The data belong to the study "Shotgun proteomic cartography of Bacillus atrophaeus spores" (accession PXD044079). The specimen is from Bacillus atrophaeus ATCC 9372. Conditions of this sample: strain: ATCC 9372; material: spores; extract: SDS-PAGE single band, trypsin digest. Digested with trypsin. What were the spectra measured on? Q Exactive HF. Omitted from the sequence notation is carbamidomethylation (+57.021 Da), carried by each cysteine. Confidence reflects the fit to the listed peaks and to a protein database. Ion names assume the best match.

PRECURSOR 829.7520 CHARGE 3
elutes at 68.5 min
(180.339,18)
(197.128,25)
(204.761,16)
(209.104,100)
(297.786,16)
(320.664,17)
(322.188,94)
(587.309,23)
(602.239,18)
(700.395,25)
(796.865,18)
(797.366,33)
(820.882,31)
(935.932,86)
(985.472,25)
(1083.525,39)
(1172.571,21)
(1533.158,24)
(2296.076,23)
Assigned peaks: 935.93 = y_18(2+), 985.47 = y_19(2+) +V, 1083.53 = y_21(2+) +PV, 209.10 = b_2 +AH, 322.19 = b_3 +I, 587.31 = b_12(2+), 2296.08 = b_23-NH3, 197.13 = int. PV
Peptide: AHIPVVPGVSESQSDVHSACLAAR
Assignment confidence: low
Measured neutral mass: 2486.234 Da